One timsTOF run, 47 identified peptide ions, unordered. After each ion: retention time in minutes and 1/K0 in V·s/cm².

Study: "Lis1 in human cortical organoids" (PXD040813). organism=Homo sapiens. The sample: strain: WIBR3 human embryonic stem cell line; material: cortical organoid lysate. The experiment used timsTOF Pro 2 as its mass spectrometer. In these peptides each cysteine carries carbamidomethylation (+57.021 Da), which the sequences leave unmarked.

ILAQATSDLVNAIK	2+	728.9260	60.0	0.993
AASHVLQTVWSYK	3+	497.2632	45.3	0.748
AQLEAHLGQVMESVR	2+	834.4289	48.3	1.066
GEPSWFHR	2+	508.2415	23.2	0.815
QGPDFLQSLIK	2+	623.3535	66.9	0.889
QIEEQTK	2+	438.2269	0.2	0.763
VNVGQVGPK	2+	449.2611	14.6	0.763
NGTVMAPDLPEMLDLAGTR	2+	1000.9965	79.3	1.118
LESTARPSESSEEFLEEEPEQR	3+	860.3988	39.2	0.938
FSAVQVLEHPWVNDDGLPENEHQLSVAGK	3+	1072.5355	67.2	1.072
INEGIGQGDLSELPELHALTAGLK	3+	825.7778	75.2	0.992
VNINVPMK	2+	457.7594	33.7	0.762
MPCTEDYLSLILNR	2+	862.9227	78.5	1.049
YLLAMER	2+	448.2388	36.5	0.795
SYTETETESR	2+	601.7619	7.9	0.892
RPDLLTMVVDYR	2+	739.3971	63.0	0.991
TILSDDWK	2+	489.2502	39.3	0.792
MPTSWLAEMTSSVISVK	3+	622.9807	87.8	0.847
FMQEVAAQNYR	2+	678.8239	31.4	0.921
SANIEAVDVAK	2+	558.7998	26.7	0.860
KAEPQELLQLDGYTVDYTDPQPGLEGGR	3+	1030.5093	66.5	0.988
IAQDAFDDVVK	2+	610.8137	42.6	0.905
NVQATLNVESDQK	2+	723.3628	25.6	0.955
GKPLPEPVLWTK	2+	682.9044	44.6	0.975
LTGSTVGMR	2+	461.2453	13.9	0.763
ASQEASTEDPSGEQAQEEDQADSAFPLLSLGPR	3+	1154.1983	73.4	1.048
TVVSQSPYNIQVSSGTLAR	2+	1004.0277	49.7	1.115
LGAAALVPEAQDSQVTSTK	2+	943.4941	45.4	1.076
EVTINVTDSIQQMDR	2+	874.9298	55.6	1.040
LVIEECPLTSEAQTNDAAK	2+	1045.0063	47.4	1.131
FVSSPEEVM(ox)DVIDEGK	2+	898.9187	56.1	1.047
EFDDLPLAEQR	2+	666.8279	50.1	0.937
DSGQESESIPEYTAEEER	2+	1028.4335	37.6	1.091
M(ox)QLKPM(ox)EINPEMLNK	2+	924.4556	39.6	1.085
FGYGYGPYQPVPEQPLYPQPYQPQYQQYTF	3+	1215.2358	87.5	1.074
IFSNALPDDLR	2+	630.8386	51.7	0.911
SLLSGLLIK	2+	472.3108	64.7	0.803
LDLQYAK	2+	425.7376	26.4	0.762
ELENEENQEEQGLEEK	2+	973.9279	26.7	1.055
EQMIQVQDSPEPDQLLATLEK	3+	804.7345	75.1	0.912
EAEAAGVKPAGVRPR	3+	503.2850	10.0	0.842
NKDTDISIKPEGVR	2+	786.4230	20.2	0.971
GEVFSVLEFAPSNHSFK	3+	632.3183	64.5	0.886
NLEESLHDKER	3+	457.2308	11.1	0.747
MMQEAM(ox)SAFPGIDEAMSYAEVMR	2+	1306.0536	82.1	1.268
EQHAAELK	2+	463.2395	1.6	0.790
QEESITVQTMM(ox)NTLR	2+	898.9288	50.3	1.148